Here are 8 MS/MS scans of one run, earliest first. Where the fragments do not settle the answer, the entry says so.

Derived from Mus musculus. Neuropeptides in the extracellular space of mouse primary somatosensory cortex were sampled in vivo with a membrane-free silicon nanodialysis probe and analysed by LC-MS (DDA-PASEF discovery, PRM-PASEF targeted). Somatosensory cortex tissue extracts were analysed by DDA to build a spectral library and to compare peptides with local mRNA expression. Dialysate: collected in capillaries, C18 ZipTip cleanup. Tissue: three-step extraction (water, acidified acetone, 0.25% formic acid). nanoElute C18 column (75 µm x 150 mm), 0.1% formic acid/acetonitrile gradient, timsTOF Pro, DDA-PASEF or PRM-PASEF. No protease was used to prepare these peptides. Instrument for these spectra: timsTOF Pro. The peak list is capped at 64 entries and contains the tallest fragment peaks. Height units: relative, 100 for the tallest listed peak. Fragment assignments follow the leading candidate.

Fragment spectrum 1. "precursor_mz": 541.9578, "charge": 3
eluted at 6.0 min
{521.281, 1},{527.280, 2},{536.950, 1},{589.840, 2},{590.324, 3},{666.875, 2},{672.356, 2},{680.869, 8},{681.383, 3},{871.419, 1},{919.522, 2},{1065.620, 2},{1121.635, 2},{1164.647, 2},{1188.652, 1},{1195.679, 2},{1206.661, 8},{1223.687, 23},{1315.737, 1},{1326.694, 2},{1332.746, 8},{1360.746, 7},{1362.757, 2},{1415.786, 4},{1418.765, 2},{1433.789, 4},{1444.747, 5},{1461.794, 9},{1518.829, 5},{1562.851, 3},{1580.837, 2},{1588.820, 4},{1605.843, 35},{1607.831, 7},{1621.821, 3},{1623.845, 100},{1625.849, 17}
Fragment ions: 1065.620 is b9, 1206.661 is b11-NH3, 1223.687 is b11, 1332.746 is a12, 1360.746 is b12, 1433.789 is a13, 1461.794 is b13
ID: RRPRPTTVTTGHTGS, 90%
Mass error: -5.2 ppm
Cleavages seen: 4 of 14
Protein match: Calcium/calmodulin-dependent protein kinase type 1D (Camk1d, Q8BW96)
Measured neutral mass: 1622.852 Da

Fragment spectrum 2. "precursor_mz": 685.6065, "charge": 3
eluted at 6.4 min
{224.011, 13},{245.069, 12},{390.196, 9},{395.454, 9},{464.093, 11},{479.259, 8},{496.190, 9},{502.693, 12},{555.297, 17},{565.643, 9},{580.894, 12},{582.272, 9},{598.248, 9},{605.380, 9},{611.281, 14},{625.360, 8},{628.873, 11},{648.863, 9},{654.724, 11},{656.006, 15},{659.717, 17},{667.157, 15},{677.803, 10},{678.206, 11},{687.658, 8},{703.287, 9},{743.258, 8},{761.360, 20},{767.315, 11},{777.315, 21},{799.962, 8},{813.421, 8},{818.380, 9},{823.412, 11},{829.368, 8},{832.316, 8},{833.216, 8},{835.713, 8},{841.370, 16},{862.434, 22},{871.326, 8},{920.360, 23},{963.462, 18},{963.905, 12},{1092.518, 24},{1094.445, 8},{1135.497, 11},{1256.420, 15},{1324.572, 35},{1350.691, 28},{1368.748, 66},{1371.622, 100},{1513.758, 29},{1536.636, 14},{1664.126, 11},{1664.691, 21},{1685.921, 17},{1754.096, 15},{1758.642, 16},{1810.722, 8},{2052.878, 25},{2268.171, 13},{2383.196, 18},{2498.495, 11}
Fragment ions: 390.196 is y3, 611.281 is y10++, 777.315 is y13++, 862.434 is y7, 963.462 is y8, 1092.518 is y9, 1324.572 is y11, 1536.636 is y13-NH3, 1664.691 is y14-NH3, 1810.722 is y15
ID: EDEQDNCEETTNEKKDQ, 99%
Mass error: -2.0 ppm
Cleavages seen: 8 of 16
Protein match: Protein LBH (Lbh, Q9CX60)
Measured neutral mass: 2053.798 Da

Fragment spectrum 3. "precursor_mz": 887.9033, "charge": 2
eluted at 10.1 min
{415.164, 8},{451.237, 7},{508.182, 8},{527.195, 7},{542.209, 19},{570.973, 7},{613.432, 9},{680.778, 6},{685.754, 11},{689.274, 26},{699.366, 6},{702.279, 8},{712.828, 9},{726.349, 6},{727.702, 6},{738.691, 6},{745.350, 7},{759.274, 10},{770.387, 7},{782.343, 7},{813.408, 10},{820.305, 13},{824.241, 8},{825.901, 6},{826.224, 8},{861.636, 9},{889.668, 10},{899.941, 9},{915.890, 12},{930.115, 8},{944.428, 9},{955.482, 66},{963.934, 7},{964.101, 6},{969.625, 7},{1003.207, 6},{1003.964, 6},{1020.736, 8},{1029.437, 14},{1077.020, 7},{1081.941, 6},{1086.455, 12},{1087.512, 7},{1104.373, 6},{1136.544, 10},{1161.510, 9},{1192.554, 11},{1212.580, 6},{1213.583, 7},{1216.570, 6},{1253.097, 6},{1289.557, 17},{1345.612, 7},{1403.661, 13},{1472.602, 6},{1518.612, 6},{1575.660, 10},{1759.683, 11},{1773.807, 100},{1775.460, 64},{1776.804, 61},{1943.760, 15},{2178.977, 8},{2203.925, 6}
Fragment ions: 689.274 is b6, 820.305 is b7, 955.482 is y10, 1403.661 is y14
ID: DQQSTEMPRTGNGPVSA, 60%
Measured neutral mass: 1773.792 Da

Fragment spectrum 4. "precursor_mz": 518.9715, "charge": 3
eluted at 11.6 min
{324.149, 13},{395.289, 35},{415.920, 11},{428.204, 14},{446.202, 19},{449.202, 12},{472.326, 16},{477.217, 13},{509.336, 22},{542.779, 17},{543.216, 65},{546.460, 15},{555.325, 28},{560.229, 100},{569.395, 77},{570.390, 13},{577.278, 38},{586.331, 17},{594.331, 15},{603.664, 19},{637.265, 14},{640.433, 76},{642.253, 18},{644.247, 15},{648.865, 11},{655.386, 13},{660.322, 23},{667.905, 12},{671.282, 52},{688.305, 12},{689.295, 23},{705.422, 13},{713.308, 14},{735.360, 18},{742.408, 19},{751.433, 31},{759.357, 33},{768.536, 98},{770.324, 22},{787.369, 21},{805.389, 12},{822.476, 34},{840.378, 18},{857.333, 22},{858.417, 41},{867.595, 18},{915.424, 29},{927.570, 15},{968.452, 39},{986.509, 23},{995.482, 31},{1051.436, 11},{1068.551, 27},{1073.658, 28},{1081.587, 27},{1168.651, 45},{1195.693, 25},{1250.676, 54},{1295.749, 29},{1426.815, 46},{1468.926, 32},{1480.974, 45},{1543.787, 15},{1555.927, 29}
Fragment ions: 446.202 is b4, 543.216 is b5-NH3, 569.395 is y5, 640.433 is y6, 671.282 is b6-NH3, 688.305 is b6, 768.536 is y7, 787.369 is b7, 867.595 is y8, 986.509 is b9, 1426.815 is y13
ID: KDMANQVKAPLVLK, 90%
Mass error: -2.4 ppm
Cleavages seen: 6 of 13
Protein match: Parkinson disease protein 7 homolog (Park7, Q99LX0)
Measured neutral mass: 1553.893 Da

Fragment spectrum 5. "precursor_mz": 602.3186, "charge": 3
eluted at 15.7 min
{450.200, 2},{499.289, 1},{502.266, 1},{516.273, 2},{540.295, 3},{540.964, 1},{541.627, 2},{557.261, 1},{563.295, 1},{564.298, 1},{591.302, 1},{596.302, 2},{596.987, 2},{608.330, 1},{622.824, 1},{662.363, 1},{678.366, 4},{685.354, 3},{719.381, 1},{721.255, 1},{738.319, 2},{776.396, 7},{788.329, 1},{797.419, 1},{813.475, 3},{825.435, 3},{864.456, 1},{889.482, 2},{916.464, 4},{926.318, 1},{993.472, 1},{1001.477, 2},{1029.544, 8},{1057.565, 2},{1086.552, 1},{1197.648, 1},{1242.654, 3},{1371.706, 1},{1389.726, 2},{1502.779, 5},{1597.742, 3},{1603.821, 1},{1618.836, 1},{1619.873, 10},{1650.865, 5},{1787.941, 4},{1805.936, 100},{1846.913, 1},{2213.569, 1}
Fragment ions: 450.200 is y3, 540.295 is y14+++, 557.261 is b5, 563.295 is y4, 596.302 is precursor-H2O+++, 662.363 is y5, 678.366 is b13++, 685.354 is b6, 719.381 is y6, 776.396 is y7, 825.435 is b15++, 889.482 is y8, 916.464 is b8, 1029.544 is b9, 1086.552 is b10, 1242.654 is b12, 1502.779 is b14
ID: ADDRVKKCIGGVIFFH, 99%
Mass error: -6.3 ppm
Cleavages seen: 11 of 15
Protein match: Fructose-bisphosphate aldolase C (Aldoc, P05063)
Measured neutral mass: 1803.934 Da

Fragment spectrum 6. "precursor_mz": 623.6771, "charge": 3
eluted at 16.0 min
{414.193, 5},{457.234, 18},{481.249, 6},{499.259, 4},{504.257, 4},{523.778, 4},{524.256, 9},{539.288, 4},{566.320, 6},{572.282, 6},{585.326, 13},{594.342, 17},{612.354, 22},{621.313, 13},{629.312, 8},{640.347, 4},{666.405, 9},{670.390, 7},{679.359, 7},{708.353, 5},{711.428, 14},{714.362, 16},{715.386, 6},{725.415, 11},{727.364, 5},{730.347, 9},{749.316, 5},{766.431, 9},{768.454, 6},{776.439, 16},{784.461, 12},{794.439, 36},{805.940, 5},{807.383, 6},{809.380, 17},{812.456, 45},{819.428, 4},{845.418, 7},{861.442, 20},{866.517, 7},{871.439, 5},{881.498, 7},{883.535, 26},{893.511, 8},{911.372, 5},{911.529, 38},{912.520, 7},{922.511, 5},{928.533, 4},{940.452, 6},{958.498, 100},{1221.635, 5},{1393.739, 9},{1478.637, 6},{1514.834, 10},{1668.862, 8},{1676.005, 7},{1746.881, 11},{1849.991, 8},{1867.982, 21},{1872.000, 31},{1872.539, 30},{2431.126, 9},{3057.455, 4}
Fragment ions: 457.234 is y4, 481.249 is b5-H2O, 499.259 is b5, 585.326 is y5, 594.342 is b6-H2O, 612.354 is b6, 714.362 is y6, 725.415 is b7, 766.431 is b14-H2O++, 784.461 is a8, 794.439 is b8-H2O, 812.456 is b8, 861.442 is y7, 883.535 is a9, 893.511 is b9-H2O, 911.529 is b9, 958.498 is y8
ID: EAAARLLSVPFEKHSTL, 90%
Mass error: -3.3 ppm
Cleavages seen: 9 of 16
Protein match: 6-phosphogluconolactonase (Pgls, Q9CQ60)
Measured neutral mass: 1868.009 Da

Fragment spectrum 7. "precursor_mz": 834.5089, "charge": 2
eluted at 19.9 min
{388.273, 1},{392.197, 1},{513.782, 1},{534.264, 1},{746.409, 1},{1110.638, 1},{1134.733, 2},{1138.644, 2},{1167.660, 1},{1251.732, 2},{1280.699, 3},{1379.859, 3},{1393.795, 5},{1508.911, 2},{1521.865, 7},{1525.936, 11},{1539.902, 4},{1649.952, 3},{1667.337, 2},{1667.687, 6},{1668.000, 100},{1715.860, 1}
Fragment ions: 534.264 is b5, 746.409 is b7, 1134.733 is y9, 1167.660 is b10, 1280.699 is b11, 1393.795 is b12, 1508.911 is y12-NH3, 1521.865 is b13, 1525.936 is y12, 1668.000 is precursor
ID: AAPFFIVRHQLLKK, 90%
Mass error: -0.2 ppm
Cleavages seen: 7 of 13
Protein match: Cytochrome c oxidase subunit 7C, mitochondrial (Cox7c, P17665)
Measured neutral mass: 1667.003 Da

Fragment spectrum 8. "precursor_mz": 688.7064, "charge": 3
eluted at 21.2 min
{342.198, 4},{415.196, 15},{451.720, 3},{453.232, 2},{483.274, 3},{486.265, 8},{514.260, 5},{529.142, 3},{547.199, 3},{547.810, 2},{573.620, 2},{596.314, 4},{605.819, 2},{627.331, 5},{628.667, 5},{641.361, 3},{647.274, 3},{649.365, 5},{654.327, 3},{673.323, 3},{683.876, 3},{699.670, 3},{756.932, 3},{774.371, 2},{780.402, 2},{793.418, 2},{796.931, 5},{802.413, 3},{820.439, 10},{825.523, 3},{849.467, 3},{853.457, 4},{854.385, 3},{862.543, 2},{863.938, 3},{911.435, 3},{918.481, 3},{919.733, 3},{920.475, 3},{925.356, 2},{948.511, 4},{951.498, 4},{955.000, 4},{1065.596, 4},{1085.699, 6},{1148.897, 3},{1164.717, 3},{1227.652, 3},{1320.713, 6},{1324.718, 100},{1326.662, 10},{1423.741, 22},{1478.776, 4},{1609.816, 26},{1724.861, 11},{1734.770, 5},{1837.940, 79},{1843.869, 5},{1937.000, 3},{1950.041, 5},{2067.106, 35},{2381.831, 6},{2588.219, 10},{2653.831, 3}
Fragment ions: 342.198 is internal-ILD, 415.196 is internal-LDW, 514.260 is internal-LDWV, 605.819 is y10-NH3++, 641.361 is b5, 654.327 is y11-NH3++, 951.498 is y8, 1227.652 is y10, 1423.741 is y12, 1609.816 is y13, 1724.861 is y14, 1837.940 is y15
ID: LILDWVPYINGKFKKDD, 90%
Mass error: -5.7 ppm
Cleavages seen: 6 of 16
Protein match: Cytochrome b-c1 complex subunit 10 (Uqcr11, Q9CPX8)
Measured neutral mass: 2063.097 Da